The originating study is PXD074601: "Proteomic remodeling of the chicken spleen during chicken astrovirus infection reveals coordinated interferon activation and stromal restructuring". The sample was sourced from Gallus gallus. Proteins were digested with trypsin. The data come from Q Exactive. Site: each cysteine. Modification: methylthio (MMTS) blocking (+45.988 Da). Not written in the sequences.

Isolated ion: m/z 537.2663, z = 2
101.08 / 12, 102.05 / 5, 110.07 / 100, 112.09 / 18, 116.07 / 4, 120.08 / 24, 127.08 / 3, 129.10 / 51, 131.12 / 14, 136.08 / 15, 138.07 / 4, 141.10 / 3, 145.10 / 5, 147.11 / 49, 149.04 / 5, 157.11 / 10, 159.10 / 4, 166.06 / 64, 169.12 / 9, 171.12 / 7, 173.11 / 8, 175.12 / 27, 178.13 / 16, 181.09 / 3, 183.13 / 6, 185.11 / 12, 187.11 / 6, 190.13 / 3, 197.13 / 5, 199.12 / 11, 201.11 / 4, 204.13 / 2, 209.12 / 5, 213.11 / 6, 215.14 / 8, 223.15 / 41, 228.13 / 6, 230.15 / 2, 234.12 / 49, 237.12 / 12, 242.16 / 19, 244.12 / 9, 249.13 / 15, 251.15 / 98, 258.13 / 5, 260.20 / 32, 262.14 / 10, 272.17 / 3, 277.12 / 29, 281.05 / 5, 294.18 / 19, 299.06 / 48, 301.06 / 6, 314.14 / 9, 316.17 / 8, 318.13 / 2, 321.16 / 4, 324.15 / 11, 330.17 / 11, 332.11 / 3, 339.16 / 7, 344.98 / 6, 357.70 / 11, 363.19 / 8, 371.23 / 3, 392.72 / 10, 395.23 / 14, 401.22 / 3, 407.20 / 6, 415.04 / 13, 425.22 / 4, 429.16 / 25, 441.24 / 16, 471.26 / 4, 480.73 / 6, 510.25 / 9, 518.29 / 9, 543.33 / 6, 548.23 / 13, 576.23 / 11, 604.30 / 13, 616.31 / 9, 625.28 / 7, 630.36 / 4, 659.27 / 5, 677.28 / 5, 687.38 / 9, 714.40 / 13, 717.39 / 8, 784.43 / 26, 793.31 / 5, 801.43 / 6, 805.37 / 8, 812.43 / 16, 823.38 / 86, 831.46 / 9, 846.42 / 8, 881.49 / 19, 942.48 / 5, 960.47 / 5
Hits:
1. LHPTDDFTK, 99%
Mods: none
Theoretical neutral mass: 1072.5189 Da
Explained intensity: 32%
Bonds covered: 6 of 8
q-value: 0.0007
Protein: Phenazine biosynthesis like protein domain containing (PBLD, A0A8V0ZSL1)
Protein positions: 53-61
Species: Gallus gallus
Order not fixed by the main ion series: P3-T4, F7-T8
Assignments: 110.07 (imm(H)), 120.08 (imm(F)), 147.11 (y1), 223.15 (a2), 230.15 (y2-18), 251.15 (b2), 332.11 (internal TDD), 395.23 (y3), 480.73 (y8^2+), 510.25 (y4), 576.23 (internal PTDDF), 625.28 (y5), 677.28 (internal PTDDFT), 805.37 (y7-18), 823.38 (y7)